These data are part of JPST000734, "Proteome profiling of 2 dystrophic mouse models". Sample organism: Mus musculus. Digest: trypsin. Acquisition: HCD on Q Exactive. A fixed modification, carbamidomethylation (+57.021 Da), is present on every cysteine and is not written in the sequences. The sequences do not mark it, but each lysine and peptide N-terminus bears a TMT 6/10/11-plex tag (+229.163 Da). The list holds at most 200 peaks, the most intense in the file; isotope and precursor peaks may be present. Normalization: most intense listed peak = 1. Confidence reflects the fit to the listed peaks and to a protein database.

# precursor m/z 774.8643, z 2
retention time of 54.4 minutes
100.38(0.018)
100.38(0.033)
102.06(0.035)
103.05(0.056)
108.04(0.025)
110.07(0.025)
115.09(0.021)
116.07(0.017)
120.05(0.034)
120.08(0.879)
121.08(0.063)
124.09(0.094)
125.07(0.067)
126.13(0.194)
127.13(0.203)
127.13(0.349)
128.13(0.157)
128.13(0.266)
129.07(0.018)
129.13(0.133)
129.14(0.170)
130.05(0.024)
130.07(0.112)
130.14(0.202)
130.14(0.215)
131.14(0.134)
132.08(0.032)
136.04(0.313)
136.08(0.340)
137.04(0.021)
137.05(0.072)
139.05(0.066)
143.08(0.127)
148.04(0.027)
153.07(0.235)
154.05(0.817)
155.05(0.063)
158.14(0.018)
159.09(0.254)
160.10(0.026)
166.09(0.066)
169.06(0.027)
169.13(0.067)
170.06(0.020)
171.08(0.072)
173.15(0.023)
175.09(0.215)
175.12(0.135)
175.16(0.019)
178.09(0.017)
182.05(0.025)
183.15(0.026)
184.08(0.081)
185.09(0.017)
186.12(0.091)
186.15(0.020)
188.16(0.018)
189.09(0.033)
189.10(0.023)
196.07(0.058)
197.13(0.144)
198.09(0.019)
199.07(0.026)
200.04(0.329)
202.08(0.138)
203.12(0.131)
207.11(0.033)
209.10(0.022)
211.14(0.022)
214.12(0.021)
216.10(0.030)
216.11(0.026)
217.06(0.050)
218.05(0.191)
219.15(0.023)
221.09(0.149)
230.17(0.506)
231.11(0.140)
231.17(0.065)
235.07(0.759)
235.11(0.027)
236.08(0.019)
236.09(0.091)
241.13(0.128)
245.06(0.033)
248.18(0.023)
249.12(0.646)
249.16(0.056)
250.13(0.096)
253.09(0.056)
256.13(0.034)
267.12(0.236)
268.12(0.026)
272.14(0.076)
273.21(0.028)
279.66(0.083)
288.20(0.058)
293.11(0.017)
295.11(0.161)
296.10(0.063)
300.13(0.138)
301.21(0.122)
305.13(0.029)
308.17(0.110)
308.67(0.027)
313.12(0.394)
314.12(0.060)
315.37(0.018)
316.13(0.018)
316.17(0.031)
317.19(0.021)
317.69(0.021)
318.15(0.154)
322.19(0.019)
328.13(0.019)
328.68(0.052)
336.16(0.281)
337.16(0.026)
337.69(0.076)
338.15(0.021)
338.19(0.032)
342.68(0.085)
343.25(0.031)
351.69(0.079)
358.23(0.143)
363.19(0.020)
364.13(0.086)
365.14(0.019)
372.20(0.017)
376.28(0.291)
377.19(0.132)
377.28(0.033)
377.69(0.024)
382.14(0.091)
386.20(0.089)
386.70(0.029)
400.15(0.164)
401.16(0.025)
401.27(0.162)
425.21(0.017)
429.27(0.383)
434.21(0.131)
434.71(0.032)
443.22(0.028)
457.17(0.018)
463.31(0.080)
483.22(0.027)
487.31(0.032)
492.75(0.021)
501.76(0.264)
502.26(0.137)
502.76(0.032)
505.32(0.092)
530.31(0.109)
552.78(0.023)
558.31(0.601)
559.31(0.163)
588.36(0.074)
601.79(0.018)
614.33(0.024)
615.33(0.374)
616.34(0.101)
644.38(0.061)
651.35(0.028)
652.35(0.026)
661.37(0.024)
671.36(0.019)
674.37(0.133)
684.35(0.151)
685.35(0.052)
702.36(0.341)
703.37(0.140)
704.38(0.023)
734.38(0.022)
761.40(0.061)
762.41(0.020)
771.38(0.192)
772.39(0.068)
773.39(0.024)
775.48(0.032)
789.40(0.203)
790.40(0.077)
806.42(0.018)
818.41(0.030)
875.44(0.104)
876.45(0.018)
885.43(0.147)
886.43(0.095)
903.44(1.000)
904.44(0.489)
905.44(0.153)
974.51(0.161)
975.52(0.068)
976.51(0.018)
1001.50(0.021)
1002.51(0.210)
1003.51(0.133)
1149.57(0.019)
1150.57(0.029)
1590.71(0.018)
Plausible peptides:
1) AGAEGSSNVFSM(+15.99)F (very strong, 99%)
Chemical formula: C64[13C]4H102N15[15N]O23S; Monoisotopic mass: 1547.7129 Da; Precursor error: +0.7 ppm; Bond coverage: 12 of 12; Organism: Mus musculus; Precursor neutral mass: 1547.714 Da; Residues whose order the peaks leave open: none
Fragment annotation: 166.09 is y1, 313.12 is y2, 400.15 is y3, 301.21 is b1, 358.23 is b2, 429.27 is b3, 558.31 is b4, 615.33 is b5, 702.36 is b6, 789.40 is b7, 903.44 is b8, 1002.51 is b9, 1149.57 is b10, 249.12 is y2-CH4SO, 295.11 is y2-H2O, 336.16 is y3-CH4SO, 382.14 is y3-H2O, 483.22 is y4-CH4SO, 684.35 is b6-H2O, 771.38 is b7-H2O, 885.43 is b8-H2O, 273.21 is a1, 401.27 is a3, 530.31 is a4, 674.37 is a6, 761.40 is a7, 875.44 is a8, 974.51 is a9, 102.06 is Imm-E, 120.08 is Imm-F, 230.17 is intact tag, 126.13 is reporter, 127.13 is reporter, 127.13 is reporter, 128.13 is reporter, 128.13 is reporter, 129.13 is reporter, 129.14 is reporter, 130.14 is reporter, 130.14 is reporter, 131.14 is reporter, 121.08 is Imm-F isotope, 231.17 is intact tag isotope, 250.13 is y2-CH4SO isotope, 314.12 is y2 isotope, 337.16 is y3-CH4SO isotope, 401.16 is y3 isotope, 559.31 is b4 isotope, 616.34 is b5 isotope, 685.35 is b6-H2O isotope, 703.37 is b6 isotope, 762.41 is a7 isotope, 772.39 is b7-H2O isotope, 773.39 is b7-H2O 2nd isotope, 790.40 is b7 isotope, 876.45 is a8 isotope, 886.43 is b8-H2O isotope, 904.44 is b8 isotope, 905.44 is b8 2nd isotope, 975.52 is a9 isotope, 1003.51 is b9 isotope